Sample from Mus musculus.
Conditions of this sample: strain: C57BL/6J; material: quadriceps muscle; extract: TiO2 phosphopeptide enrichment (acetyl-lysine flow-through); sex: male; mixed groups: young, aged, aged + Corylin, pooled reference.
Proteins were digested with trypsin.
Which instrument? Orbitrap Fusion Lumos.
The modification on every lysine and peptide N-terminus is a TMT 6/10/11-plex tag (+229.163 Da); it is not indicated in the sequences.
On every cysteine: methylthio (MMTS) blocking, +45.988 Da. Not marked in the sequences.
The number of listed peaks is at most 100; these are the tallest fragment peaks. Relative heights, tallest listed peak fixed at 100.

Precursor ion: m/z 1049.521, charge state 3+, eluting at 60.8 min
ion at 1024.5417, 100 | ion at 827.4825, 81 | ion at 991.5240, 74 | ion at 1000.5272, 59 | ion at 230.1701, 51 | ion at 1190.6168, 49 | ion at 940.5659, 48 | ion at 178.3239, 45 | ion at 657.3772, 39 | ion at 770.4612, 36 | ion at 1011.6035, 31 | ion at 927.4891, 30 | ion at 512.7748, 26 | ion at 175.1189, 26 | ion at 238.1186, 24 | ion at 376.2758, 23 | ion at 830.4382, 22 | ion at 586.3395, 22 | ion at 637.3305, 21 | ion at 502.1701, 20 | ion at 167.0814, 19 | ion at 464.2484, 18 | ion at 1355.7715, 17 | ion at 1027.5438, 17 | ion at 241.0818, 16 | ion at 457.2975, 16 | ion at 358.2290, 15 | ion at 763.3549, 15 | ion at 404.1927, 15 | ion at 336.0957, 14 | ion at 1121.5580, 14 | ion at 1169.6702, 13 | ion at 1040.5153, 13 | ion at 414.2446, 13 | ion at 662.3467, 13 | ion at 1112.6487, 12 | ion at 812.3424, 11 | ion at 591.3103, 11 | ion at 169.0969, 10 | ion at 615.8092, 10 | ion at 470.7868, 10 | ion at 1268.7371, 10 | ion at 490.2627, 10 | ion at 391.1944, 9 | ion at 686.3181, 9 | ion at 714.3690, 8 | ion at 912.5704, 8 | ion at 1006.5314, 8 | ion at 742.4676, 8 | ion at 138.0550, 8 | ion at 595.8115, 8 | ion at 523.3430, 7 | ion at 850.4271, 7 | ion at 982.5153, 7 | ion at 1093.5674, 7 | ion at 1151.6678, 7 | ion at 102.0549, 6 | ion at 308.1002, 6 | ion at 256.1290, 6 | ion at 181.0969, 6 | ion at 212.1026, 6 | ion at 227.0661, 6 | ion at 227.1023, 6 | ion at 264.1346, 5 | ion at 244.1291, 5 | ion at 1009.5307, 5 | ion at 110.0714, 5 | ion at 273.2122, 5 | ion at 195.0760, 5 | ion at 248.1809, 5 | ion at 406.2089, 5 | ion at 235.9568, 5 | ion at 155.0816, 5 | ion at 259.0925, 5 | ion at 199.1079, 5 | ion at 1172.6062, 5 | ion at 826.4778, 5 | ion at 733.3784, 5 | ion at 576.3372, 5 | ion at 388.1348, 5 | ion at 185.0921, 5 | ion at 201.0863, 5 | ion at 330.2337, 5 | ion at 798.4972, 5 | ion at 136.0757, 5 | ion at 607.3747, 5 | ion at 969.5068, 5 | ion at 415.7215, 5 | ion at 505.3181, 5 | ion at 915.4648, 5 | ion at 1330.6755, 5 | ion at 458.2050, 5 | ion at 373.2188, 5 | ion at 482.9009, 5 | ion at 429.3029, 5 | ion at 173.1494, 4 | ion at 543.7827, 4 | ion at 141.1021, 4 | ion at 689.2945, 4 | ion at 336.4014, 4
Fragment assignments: 102.0549 -> immonium E; 141.1021 -> PA-CO internal; 155.0816 -> PG internal; 167.0814 -> SP-H2O internal; 169.0969 -> PA internal; 175.1189 -> y1; 185.0921 -> SP internal; 201.0863 -> EA internal; 230.1701 -> tag ion; 238.1186 -> SPA-H2O internal; 244.1291 -> GVS internal; 256.1290 -> SPA internal; 330.2337 -> a1; 336.0957 -> PGT[Phospho] internal; 358.2290 -> b1; 391.1944 -> y3; 415.7215 -> y8(2+); 429.3029 -> a2; 457.2975 -> b2; 464.2484 -> y9(2+); 490.2627 -> y4; 512.7748 -> y10(2+); 586.3395 -> b3; 591.3103 -> y5; 595.8115 -> y12-H3PO4(2+); 657.3772 -> b4; 662.3467 -> y6; 686.3181 -> y13-H3PO4(2+); 733.3784 -> y7; 742.4676 -> a5; 763.3549 -> y15-H3PO4(2+); 770.4612 -> b5; 812.3424 -> y15(2+); 827.4825 -> b6; 830.4382 -> y8; 912.5704 -> a7; 927.4891 -> y9; 940.5659 -> b7; 1006.5314 -> y10-H2O; 1011.6035 -> b8; 1024.5417 -> y10; 1093.5674 -> y11-H3PO4; 1112.6487 -> b9; 1151.6678 -> b10-H2O; 1169.6702 -> b10; 1190.6168 -> y12-H3PO4; 1268.7371 -> b11; 1355.7715 -> b12
Match: QVEALGLATGVSPAPGT[Phospho]PS[Phospho]PPPAATVTDR
Estimated confidence: very high, 99%
Mods: phosphorylation on T17 and phosphorylation on S19
Chemical formula: C128[13C]4H219N34[15N]O49P2
Explained intensity: 62%
Protein match: Smoothelin-like protein 2 (Smtnl2, Q8CI12)
Position in protein: 80-108
Taxon: Mus musculus
Observed mass: 3145.541 Da
Order not shown by the fragments: P13-A14, P15-S19, T27-D28